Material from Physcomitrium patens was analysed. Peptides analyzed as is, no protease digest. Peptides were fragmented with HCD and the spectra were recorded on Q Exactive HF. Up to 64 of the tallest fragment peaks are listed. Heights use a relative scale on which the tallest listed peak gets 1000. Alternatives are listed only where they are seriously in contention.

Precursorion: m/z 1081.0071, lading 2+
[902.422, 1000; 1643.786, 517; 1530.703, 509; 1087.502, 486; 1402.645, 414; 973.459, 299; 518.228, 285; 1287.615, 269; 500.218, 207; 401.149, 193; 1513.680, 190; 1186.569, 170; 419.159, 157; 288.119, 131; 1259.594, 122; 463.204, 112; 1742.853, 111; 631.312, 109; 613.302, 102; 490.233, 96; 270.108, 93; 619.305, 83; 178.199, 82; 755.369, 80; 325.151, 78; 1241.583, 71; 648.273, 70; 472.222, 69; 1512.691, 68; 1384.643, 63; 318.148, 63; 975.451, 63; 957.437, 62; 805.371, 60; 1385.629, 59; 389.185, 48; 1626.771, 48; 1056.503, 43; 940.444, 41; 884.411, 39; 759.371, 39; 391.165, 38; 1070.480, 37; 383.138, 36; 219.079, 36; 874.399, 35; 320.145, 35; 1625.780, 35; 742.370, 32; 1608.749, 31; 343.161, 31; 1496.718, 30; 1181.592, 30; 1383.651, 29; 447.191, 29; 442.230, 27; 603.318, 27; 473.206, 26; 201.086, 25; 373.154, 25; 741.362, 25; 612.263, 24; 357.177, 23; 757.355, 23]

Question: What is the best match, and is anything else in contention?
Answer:
1) EASMVIQDTVNAPGERISDE (0.99)

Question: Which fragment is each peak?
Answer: 201.086: b2, 219.079: int. SM, 270.108: b3-18, 288.119: b3, 318.148: int. SMV, 357.177: int. IQD, 389.185: int. ASMV, 391.165: a4, 401.149: b4-18, 419.159: b4, 463.204: y4, 490.233: a5, 500.218: b5-18, 518.228: b5, 603.318: a6, 613.302: b6-18, 619.305: y5, 631.312: b6, 741.362: b7-18, 759.371: b7, 805.371: y7, 874.399: b8, 884.411: y8-18, 902.422: y8, 957.437: b9-18, 973.459: y9, 975.451: b9, 1056.503: b10-18, 1070.480: y10-17, 1087.502: y10, 1186.569: y11, 1241.583: b12-18, 1259.594: b12, 1287.615: y12, 1384.643: y13-18, 1385.629: y13-17, 1402.645: y13, 1512.691: y14-18, 1513.680: y14-17, 1530.703: y14, 1625.780: y15-18, 1626.771: y15-17, 1643.786: y15, 1742.853: y16